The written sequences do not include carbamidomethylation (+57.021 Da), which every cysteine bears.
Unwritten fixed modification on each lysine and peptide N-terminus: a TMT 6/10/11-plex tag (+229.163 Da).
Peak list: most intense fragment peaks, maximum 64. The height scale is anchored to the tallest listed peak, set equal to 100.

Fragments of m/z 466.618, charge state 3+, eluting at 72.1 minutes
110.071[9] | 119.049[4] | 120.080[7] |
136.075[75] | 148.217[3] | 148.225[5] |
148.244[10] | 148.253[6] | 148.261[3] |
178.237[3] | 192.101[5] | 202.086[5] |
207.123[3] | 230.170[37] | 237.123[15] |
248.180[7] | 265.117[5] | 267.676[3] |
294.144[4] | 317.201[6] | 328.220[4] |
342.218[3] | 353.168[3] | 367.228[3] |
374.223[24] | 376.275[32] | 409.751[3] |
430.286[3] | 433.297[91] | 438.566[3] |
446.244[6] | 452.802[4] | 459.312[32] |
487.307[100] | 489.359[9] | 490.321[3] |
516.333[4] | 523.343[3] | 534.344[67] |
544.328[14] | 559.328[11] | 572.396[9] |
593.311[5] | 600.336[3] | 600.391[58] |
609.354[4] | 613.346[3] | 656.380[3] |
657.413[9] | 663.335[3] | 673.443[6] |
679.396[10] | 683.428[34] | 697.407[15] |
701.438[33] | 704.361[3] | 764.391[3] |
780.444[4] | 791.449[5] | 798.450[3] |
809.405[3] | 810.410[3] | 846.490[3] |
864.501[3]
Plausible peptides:
1. SGLLTYTGK [99%]
Modified residues: only the fixed ones
Chemical formula: C58[13C]8H110N12[15N]2O18
Backbone bonds with an ion: 8 of 8
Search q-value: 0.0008
Protein's organism: Felis catus
Precursor neutral mass: 1396.832 Da
Order taken from the database: none
Marked peaks: 487.307 is b3; 433.297 is y2; 136.075 is Y immonium; 534.344 is y3; 600.391 is b4; 230.170 is cleaved tag; 683.428 is b5-H2O; 701.438 is b5; 376.275 is y1; 459.312 is a3; 374.223 is b2; 697.407 is y4; 237.123 is TY-CO internal; 679.396 is y4-H2O; 572.396 is a4; 673.443 is a5; 317.201 is b1; 265.117 is TY internal; 516.333 is y3-H2O; 780.444 is y5-H2O; 328.220 is LLT internal; 267.676 is y3++; 864.501 is b6; 846.490 is b6-H2O; 798.450 is y5

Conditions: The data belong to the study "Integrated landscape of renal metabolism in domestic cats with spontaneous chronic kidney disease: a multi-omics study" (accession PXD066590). The sample was prepared from Felis catus. Sample details: material: kidney medulla. Digestion of the proteins employed trypsin. The instrument was Orbitrap Fusion Lumos.